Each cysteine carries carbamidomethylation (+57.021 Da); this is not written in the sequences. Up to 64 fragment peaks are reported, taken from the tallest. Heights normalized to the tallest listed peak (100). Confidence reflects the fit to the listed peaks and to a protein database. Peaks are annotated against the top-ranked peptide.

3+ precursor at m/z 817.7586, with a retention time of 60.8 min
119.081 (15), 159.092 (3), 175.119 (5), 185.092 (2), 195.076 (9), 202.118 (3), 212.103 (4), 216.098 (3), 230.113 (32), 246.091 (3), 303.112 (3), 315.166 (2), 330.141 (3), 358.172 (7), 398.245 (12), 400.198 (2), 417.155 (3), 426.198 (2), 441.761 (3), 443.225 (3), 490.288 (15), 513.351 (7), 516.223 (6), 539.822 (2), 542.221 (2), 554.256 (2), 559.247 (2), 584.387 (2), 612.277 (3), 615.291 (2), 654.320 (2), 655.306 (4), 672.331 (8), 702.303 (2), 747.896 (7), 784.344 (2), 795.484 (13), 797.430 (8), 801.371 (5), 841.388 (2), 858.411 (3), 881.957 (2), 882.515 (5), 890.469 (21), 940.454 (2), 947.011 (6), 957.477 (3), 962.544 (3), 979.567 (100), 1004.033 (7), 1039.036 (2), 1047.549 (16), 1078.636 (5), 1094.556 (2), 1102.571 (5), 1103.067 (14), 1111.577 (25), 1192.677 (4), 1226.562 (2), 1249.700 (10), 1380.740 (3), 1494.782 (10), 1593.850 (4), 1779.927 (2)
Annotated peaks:
ion	m/z
y_1	175.119
y_4	513.351
y_5	584.387
y_7	795.484
y_7²⁺	398.245
y_8	882.515
y_8²⁺	441.761
y_9	979.567
y_9²⁺	490.288
y_10	1078.636
y_10²⁺	539.822
y_11	1192.677
y_12	1249.700
y_13	1380.740
y_14	1494.782
y_14²⁺	747.896
y_15	1593.850
y_15²⁺	797.430
y_16	1779.927
y_16²⁺	890.469
y_17²⁺	947.011
y_18²⁺	1004.033
y_19²⁺	1047.549
y_20²⁺	1111.577
b_2	230.113
b_3	358.172
b_5	559.247
b_6	672.331
b_7	858.411
b_8	957.477
y_9-NH3	962.544
y_16-NH3²⁺	881.957
y_19-NH3²⁺	1039.036
y_20-H2O²⁺	1102.571
y_20-NH3²⁺	1103.067
b_2-H2O	212.103
b_5-NH3	542.221
b_6-H2O	654.320
b_6-NH3	655.306
b_7-NH3	841.388
b_8-NH3	940.454
a_2	202.118
int(PS)	185.092
int(QS)	216.098
int(NM)	246.091
int(NMG)	303.112
int(SNI)	315.166
int(QSN)	330.141
int(WVN)	400.198
int(NMGN)	417.155
int(QSNI)	443.225
W immonium	159.092
Assignment: TQQSNIWVNMGNVPSPNAPLKR - confident
Calculated mass: 2450.2489 Da | Error: +2.1 ppm | Matched intensity: 89% | From protein: Ubiquitin carboxyl-terminal hydrolase 32 (USP32, Q8NFA0) | Position in protein: 613-634 | Species: Homo sapiens | Order not shown by the fragments: T1-Q2, P16-N17, P19-K21

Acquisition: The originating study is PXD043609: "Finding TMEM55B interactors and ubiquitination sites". The sample under study is from Homo sapiens. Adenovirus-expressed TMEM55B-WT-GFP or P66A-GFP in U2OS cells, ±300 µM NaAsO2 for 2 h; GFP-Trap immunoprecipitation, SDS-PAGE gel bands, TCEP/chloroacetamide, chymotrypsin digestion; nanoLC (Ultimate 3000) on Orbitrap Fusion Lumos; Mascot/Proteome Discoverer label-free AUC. The mass spectrometer used was Orbitrap Fusion Lumos, with HCD as the fragmentation method.